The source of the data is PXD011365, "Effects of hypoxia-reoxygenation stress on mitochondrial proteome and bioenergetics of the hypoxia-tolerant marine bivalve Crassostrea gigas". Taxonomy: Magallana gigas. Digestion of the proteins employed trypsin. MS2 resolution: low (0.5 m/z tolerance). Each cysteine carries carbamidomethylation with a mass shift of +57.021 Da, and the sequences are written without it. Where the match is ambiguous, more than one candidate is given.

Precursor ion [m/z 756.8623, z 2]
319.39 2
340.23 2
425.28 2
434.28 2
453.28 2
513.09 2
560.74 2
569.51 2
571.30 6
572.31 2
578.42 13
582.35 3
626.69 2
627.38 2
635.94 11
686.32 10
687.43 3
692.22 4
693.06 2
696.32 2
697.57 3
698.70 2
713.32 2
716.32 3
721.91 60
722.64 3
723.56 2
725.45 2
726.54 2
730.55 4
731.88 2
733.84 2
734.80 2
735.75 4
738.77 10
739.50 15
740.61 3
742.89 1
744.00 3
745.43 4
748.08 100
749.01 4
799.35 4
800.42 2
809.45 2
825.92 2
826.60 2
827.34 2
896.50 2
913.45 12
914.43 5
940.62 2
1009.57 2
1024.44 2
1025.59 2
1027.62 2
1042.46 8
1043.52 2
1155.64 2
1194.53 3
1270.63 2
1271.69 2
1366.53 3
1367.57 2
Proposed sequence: ELDLENLDHDTAK
Confidence in the match: 0.99
Modified residues: none; Cleavages seen: 9 of 12; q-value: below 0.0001
Identified fragments:
ion	m/z
b3-H2O	340.23
b4-H2O	453.28
y5	571.30
y10++	578.42
b5-H2O	582.35
y11++	635.94
y6	686.32
y6 iso1	687.43
b6-H2O	696.32
prec-H2O++	748.08
y7	799.35
y7 iso1	800.42
b7-H2O	809.45
y8-NH3	896.50
y8	913.45
y9	1042.46
y9 iso1	1043.52
y10	1155.64
b10	1194.53
y11	1270.63
y11 iso1	1271.69
b12	1366.53
b12 iso1	1367.57